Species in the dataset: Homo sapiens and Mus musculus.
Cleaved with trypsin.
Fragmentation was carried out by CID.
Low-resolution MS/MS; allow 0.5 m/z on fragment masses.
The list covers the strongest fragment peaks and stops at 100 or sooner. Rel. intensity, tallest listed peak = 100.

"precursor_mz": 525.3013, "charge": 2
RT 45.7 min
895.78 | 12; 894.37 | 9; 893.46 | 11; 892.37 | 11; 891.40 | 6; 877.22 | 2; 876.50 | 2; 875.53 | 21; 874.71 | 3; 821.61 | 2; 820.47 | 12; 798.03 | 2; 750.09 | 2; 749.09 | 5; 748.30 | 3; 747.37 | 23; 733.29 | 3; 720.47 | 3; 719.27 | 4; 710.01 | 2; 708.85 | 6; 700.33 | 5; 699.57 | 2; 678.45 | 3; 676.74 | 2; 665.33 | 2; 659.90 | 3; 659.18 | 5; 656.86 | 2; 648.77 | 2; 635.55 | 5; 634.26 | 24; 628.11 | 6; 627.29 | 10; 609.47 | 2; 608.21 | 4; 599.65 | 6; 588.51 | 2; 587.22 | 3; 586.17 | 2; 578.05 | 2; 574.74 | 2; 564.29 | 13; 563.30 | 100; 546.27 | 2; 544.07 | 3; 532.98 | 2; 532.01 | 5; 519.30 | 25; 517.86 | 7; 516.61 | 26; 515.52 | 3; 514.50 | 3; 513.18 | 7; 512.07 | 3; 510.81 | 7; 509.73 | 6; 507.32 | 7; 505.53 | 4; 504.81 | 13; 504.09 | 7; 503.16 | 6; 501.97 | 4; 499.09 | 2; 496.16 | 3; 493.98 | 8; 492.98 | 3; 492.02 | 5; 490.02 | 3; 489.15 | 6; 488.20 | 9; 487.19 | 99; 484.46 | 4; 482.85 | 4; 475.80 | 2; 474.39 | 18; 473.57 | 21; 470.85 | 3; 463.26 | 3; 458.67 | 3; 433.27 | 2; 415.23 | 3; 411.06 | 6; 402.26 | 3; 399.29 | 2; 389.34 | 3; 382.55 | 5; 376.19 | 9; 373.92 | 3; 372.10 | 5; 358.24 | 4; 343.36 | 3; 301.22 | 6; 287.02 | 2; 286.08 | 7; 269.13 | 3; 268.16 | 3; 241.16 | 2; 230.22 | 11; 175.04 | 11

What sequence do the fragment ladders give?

The precursor appears at m/z 525.3013 with charge 2+; its neutral mass is 1048.588 Da.

The b series goes from the N-terminus, and its starting value is a proton (1.007):
b1 301.22: +300.21 = A with the terminal +229.16
b2 372.10: +70.88 = A
b3 487.19: +115.09 = D
b4 634.26: +147.07 = F
b5 747.37: +113.11 = L/I
b6 875.53: +128.16 = Q
Last b -> MH+ - H2O (whole peptide): 156.05 = R

matched_peptide = (+229.16)-AADFIQR; calculated_mass = 1048.587 Da. The steps do not tell L from I, so the letters chosen there are not shown by the ladders.

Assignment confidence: almost certain, 98%
Identified fragments: 175.04 is y1+, 563.30 is y4+, 301.22 is b1+, 372.10 is b2+, 487.19 is b3+, 634.26 is b4+, 747.37 is b5+, 875.53 is b6+, 286.08 is y2-NH3+, 546.27 is y4-NH3+, 488.20 is b3+ iso1, 564.29 is y4+ iso1, 748.30 is b5+ iso1, 876.50 is b6+ iso1